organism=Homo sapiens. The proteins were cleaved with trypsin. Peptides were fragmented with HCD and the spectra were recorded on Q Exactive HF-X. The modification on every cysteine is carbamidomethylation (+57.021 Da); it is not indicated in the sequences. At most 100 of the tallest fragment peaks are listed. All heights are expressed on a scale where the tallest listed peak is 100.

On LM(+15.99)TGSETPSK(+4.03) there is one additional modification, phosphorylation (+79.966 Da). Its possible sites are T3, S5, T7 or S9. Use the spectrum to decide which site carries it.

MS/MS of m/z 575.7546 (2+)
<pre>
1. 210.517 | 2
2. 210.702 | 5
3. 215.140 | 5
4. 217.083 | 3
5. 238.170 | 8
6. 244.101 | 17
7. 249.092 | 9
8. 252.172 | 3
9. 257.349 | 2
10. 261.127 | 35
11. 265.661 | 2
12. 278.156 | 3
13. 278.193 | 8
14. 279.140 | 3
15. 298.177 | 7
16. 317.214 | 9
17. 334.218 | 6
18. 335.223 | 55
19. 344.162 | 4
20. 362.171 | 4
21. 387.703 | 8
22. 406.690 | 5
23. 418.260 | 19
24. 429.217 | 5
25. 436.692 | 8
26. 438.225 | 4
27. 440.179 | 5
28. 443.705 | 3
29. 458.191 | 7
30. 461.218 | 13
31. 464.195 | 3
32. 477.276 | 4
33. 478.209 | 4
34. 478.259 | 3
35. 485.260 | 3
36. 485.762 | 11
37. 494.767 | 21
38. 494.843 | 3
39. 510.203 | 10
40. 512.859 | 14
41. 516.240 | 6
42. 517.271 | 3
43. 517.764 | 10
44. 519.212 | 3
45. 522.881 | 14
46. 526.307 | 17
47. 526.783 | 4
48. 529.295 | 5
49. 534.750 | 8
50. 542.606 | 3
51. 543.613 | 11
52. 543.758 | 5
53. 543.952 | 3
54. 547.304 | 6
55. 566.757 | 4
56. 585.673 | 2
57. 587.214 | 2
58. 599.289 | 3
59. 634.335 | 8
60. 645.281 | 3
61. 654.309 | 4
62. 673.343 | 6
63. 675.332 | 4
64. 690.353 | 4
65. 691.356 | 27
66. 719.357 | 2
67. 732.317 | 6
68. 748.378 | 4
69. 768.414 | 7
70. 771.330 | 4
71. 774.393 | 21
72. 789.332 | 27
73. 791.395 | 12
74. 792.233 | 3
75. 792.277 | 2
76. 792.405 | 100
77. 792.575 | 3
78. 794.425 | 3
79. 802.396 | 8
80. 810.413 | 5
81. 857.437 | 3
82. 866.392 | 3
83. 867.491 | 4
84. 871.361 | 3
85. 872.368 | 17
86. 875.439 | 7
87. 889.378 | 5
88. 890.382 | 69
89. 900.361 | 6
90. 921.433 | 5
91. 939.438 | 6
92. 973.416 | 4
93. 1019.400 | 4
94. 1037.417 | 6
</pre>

A modification at T7 accounts for y4 at 516.240 and y5 at 645.281, whereas one at S5 does not. Checked against y2 at 238.170 and y3 at 335.223: T7 fits, no fit for S9. With the modification on T7 there is a fit to y4 at 516.240, y6 at 732.317 and y7 at 789.332; with it on T3 there is not. The modification is on T7: LM(+15.99)TGSET(+79.97)PSK(+4.03).

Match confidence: 99%
Peak annotations: int. SE (217.08), y2 (238.17), int. M(+15.99)T (249.09), b2 (261.13), b3-CH4SO (298.18), y3-H2O (317.21), y3 (335.22), b3-H2O (344.16), b3 (362.17), y4-H3PO4 (418.26), y8-H2O 2+ (436.69), y9-H2O 2+ (510.20), y4 (516.24), y9 2+ (519.21), precursor-CH4SO 2+ (543.76), y5-H3PO4 (547.30), y6-H3PO4 (634.34), y5 (645.28), y7-H3PO4 (691.36), y6 (732.32), y7-H2O (771.33), y7 (789.33), y8-H3PO4 (792.41), y8-H2O (872.37), y8 (890.38), y9-H3PO4 (939.44), y9-CH4SO (973.42), y9-H2O (1019.40), y9 (1037.42)